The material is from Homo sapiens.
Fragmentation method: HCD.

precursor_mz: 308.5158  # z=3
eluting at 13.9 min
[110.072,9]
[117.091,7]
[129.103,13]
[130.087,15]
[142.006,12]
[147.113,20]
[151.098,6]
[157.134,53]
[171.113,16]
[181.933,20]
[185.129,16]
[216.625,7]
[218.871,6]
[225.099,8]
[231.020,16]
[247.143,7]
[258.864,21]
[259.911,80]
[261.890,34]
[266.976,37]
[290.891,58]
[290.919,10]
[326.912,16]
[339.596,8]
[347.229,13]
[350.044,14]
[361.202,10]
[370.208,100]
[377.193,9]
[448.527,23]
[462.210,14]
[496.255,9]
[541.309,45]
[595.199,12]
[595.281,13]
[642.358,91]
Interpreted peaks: {"y1": 147.113, "y3": 347.229, "y5": 541.309, "y6": 642.358, "y7++": 370.208, "y7+++": 247.143, "b2": 185.129, "y1-H2O": 129.103, "y1-NH3": 130.087, "y7-H2O++": 361.202, "a2": 157.134, "int HS": 225.099, "Imm-H": 110.072}
Call: IAPTGHSLK
Posterior probability: 99%
Modifications: none; Cleavages seen: 5 of 8; Observed mass: 922.526 Da; Order not fixed by the main ion series: I1-A2, G5-H6, S7-L8